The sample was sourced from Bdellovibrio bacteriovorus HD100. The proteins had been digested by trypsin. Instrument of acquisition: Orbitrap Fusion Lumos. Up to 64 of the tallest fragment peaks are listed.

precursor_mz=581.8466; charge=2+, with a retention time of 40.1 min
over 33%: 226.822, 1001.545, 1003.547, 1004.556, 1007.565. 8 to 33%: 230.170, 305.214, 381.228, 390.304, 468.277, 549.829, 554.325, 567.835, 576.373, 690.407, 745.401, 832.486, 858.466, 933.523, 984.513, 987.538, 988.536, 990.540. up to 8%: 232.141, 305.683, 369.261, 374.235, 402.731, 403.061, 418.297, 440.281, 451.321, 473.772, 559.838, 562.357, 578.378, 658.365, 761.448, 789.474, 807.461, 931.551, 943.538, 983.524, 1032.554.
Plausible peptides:
  (tmtpro)-ISAQGAVGR, good, 90%
Modifications: a TMTpro tag on the N-terminus
Monoisotopic mass: 1161.6791 Da
Precursor mass error: -0.4 ppm
Intensity explained: 14%
Bond coverage: 6 of 8
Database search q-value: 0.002
Source protein: Predicted metal-dependent hydrolase (Bd3303, Q6MI67)
Organism: Bdellovibrio bacteriovorus
Peak identities: 232.14 is y2 +GR; 658.37 is y7; 745.40 is y8 +S; 418.30 is b1 +(tmtpro)-I; 576.37 is b3 +SA; 761.45 is b5 +QG; 832.49 is b6 +A; 931.55 is b7 +V; 390.30 is a1; 305.21 is cleaved tag